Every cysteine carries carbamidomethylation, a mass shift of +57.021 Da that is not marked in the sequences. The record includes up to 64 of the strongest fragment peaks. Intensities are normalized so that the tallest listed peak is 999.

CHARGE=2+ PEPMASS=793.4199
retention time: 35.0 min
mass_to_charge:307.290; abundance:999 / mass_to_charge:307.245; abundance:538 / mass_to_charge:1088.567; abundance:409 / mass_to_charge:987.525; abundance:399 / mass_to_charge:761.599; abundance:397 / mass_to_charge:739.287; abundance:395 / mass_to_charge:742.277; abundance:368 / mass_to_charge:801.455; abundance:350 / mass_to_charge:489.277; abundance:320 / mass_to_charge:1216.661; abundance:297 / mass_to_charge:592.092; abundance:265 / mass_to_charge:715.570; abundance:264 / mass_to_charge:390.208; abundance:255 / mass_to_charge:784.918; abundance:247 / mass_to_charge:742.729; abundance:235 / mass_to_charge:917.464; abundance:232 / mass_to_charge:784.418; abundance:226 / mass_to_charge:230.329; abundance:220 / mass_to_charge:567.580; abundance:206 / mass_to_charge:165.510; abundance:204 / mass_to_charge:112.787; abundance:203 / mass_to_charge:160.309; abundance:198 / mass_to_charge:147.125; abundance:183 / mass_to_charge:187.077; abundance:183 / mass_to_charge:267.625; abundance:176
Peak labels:
390.208: y3
489.277: y4
801.455: y7
987.525: y9
1088.567: y10
784.418: p-H2O^2
784.918: p-H2O^2 iso1
Call: QLQQTADQLAVSQR
Confidence: probable
Other candidates: none
Elemental formula: C65H112N22O24
Explained intensity: 28%
Cleavages seen: 5 of 13
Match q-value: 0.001
Observed mass: 1584.825 Da

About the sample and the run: Sample species: Ixodes ricinus. The sample: material: whole tick protein extract (pooled ticks). Digestion enzyme: trypsin. Which instrument and fragmentation? Q Exactive HF and HCD.